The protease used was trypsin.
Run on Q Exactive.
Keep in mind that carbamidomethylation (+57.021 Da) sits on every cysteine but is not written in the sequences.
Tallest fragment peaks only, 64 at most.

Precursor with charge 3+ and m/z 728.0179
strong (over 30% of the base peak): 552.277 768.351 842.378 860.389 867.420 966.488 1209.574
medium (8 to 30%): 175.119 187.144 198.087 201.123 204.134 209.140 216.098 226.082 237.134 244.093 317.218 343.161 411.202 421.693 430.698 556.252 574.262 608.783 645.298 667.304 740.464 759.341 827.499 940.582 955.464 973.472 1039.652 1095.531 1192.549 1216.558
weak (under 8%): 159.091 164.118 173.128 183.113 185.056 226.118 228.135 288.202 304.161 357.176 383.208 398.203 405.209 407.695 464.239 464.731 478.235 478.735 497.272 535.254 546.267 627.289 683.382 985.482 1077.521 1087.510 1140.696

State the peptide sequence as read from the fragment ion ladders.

The neutral mass of the precursor (m/z 728.0179, 3+) is 2181.032 Da.

y ladder, starting at 19.018 for water plus a proton, read from the C-terminus:
y1 175.119: +156.101 = R
y2 304.161: +129.042 = E
y3 405.209: +101.048 = T
y4 552.277: +147.068 = F
y5 667.304: +115.027 = D
y6 768.351: +101.047 = T
y7 867.420: +99.069 = V
y8 966.488: +99.068 = V
y9 1095.531: +129.043 = E
y10 1209.574: +114.043 = N
Interval from the last y ion to the full peptide (MH+): 972.47 = a stretch that the mass alone does not identify

Starting from a proton (1.007), the b series reads from the N-terminus:
b2 237.134: +236.127 = tentatively H + V, order unknown
b4 411.202: +174.068 = perhaps S + S
b5 574.262: +163.060 = Y
b6 645.298: +71.036 = A
b7 759.341: +114.043 = N
b8 860.389: +101.048 = T
b9 973.472: +113.083 = L/I
b10 1087.510: +114.038 = N
b11 1216.558: +129.048 = E

From these steps alone: <236.127><174.068>YANTLNEVVTDFTER. L = Leu or Ile.

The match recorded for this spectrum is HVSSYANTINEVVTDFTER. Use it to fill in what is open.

HV accounts for the 236.127 gap (calc. 236.127).
SS accounts for the 174.068 gap (calc. 174.064).
Its calculated mass is 2181.034 Da, and the precursor gives 2181.032.

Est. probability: 0.99
Peak identities: 173.128: int(VT-CO), 175.119: y1+, 183.113: int(VT-H2O), 198.087: int(NT-H2O), 201.123: int(VT), 209.140: a2+, 216.098: int(NT), 226.082: int(NE-H2O), 228.135: int(IN), 237.134: b2+, 244.093: int(NE), 304.161: y2+, 343.161: int(NEV), 357.176: int(INE), 405.209: y3+, 411.202: b4+, 421.693: b8-H2O++, 430.698: b8++, 478.235: b9-H2O++, 478.735: b9-H2O++ 13C, 535.254: y4-NH3+, 546.267: a5+, 552.277: y4+, 556.252: b5-H2O+, 574.262: b5+, 608.783: b11++, 627.289: b6-H2O+, 645.298: b6+, 667.304: y5+, 759.341: b7+, 768.351: y6+, 842.378: b8-H2O+, 860.389: b8+, 867.420: y7+, 955.464: b9-H2O+, 966.488: y8+, 973.472: b9+, 1077.521: y9-H2O+, 1087.510: b10+, 1095.531: y9+, 1192.549: y10-NH3+, 1209.574: y10+, 1216.558: b11+